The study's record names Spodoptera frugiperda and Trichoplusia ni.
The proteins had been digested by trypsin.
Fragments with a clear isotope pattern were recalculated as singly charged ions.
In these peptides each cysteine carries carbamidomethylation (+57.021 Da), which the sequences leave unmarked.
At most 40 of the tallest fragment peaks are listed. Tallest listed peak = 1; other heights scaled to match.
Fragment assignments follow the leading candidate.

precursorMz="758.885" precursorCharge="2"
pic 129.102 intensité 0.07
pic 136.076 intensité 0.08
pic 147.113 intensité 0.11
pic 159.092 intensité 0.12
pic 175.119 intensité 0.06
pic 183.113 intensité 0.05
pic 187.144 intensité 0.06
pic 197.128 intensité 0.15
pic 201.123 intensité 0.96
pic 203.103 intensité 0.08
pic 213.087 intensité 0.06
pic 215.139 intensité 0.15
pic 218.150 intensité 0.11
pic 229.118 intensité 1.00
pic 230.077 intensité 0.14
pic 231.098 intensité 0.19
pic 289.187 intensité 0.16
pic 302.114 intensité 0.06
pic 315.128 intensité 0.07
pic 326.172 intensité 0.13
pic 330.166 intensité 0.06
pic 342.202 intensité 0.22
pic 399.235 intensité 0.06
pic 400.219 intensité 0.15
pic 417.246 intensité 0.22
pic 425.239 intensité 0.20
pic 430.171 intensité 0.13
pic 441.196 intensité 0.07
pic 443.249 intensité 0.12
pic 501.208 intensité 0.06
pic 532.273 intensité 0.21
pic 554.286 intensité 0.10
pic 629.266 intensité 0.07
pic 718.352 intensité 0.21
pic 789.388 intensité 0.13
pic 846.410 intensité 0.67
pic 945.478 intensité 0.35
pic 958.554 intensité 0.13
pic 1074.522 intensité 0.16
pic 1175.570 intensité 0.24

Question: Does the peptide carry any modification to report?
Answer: No, none to report.

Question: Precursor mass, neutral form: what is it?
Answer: M = (m/z − 1.00728) × 2 = 1515.755 Da.

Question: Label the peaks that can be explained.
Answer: y1 +K = 147.113 | y2 +A = 218.150 | y3 +A = 289.187 | y4 +Q = 417.246 | y5 +D = 532.273 | y6 +W = 718.352 | y7 +A = 789.388 | y8 +G = 846.410 | y9 +V = 945.478 | y10 +E = 1074.522 | y11 +T = 1175.570 | b2 +DL = 229.118 | b3 +L = 342.202 | b4 +T = 443.249 | y1-H2O = 129.102 | y4-H2O = 399.235 | y4-NH3 = 400.219 | b4-H2O = 425.239 | b5-H2O = 554.286 | a2 = 201.123 | int(LT-CO) = 187.144 | int(LT-H2O) = 197.128 | int(TE-CO) = 203.103 | int(TE-H2O) = 213.087 | int(LT) = 215.139 | int(TE) = 231.098 | int(WD) = 302.114 | int(DQA) = 315.128 | int(TEV) = 330.166 | int(WDQ) = 430.171 | int(AWDQ) = 501.208 | imm. W = 159.092

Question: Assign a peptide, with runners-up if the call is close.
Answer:
  DLLTEVGAWDQAAK	99%

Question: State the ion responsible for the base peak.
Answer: The signal at m/z 229.118 corresponds to b2, namely the first 2 residues (DL), charge 1+.

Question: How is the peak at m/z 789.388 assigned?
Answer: The identity of the m/z 789.388 peak is y7: the last 7 residues (AWDQAAK), charge 1+.

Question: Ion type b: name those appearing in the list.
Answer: b2, b3 and b4.